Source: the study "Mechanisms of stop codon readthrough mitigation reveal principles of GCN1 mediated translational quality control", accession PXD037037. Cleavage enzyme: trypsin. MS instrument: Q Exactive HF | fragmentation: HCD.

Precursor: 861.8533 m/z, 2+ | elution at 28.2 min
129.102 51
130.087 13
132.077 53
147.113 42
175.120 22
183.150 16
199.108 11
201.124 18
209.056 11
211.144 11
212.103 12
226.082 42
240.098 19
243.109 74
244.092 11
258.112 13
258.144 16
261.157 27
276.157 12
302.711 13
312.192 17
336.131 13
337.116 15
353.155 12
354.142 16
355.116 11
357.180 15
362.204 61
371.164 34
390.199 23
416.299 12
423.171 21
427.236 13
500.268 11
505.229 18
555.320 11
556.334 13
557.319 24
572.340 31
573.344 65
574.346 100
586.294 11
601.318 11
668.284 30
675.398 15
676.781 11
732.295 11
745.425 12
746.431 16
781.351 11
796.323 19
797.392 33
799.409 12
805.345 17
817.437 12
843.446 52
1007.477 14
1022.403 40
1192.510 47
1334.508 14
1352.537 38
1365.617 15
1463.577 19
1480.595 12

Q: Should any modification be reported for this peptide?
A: Affirmative: carbamidomethylation on C4 and carbamidomethylation on C7.

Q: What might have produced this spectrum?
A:
  NQQC(cam)GLC(cam)GHYDNEK 99%

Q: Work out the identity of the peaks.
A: y1 +K (147.113), y2 +E (276.157), y3 +N (390.199), y4 +D (505.229), y5 +Y (668.284), y6 +H (805.345), y8 +C(cam)G (1022.403), y10 +GL (1192.510), y11 +C(cam) (1352.537), y11++ (676.781), y12 +Q (1480.595), b2 +NQ (243.109), b3 +Q (371.164), y1-H2O (129.102), y1-NH3 (130.087), y2-H2O (258.144), y7-NH3++ (423.171), y11-H2O (1334.508), y12-NH3 (1463.577), y12-NH3++ (732.295), y13-NH3++ (796.323), b2-NH3 (226.082), b3-H2O (353.155), b3-NH3 (354.142), internal C(cam)GH (355.116)

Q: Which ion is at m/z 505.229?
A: It is y4 at m/z 505.229: the last 4 residues (DNEK), charge 1+.

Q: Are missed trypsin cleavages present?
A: None present.

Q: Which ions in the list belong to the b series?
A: b2 and b3.

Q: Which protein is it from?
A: Vitellogenin-6 (vit-6, P18948, Caenorhabditis elegans), residues 1473 to 1486.